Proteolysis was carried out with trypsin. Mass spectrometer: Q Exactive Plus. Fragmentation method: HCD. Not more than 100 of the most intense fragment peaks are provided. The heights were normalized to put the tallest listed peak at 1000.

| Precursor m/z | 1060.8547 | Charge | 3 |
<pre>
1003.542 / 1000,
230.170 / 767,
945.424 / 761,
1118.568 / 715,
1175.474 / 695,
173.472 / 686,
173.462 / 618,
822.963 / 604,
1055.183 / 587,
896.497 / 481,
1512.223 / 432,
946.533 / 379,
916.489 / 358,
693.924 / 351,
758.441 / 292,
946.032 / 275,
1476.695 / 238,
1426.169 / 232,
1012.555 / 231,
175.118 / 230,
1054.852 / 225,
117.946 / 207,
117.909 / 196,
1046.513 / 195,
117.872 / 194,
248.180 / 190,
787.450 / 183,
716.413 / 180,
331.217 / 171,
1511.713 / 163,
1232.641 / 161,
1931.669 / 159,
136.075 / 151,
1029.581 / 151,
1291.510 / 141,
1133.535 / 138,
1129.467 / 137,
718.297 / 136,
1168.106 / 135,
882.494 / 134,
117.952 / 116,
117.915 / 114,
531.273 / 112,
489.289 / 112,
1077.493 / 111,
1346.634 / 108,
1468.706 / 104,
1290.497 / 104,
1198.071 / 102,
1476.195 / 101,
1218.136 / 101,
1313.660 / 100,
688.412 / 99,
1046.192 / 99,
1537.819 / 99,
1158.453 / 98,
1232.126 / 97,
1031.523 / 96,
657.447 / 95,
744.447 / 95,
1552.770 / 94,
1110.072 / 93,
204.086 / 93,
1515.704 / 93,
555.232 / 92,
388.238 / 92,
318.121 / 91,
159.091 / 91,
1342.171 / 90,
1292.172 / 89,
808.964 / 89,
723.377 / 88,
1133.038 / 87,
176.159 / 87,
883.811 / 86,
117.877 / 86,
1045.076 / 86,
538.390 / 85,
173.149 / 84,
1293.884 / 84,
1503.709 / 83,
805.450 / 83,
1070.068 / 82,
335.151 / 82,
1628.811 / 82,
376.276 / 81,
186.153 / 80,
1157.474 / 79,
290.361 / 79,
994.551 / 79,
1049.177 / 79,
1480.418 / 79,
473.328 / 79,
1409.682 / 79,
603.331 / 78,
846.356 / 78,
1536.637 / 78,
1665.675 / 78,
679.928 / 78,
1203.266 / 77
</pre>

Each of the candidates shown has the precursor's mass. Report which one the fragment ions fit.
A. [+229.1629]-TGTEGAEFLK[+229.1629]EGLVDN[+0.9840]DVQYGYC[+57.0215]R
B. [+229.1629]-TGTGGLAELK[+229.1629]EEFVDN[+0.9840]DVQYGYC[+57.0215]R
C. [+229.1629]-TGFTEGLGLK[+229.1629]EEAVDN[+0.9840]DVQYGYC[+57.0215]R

Choice B ([+229.1629]-TGTGGLAELK[+229.1629]EEFVDN[+0.9840]DVQYGYC[+57.0215]R). A count of matched b and y ions gives 21 for A, 32 for B and 19 for C.

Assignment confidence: 85%
Ions assigned: 1003.542 b15^2, 230.170 whole tag, 945.424 y7, 1118.568 b17^2, 1175.474 y9, 822.963 b12^2, 1055.183 precursor-17^3, 896.497 b13^2, 946.533 b14^2 M+1, 916.489 b8, 693.924 b10^2, 758.441 b11^2, 946.032 b14^2, 175.118 y1, 1054.852 precursor-18^3, 787.450 b7, 716.413 b6, 331.217 b1, 136.075 Imm-Y, 1029.581 b9, 1291.510 y10 M+1, 1133.535 y16^2 M+1, 718.297 y5, 1168.106 b18^2, 489.289 b3, 1346.634 y21^2, 1290.497 y10, 1313.660 b20^2, 1158.453 y9-17, 1232.126 b19^2, 1110.072 b17-17^2, 555.232 y4, 388.238 b2, 318.121 y2-17, 1342.171 b21^2, 1133.038 y16^2, 1503.709 b23^2, 335.151 y2, 1157.474 y9-18, 994.551 b15-18^2, 603.331 b5, 846.356 y6, 1536.637 y12, 1665.675 y13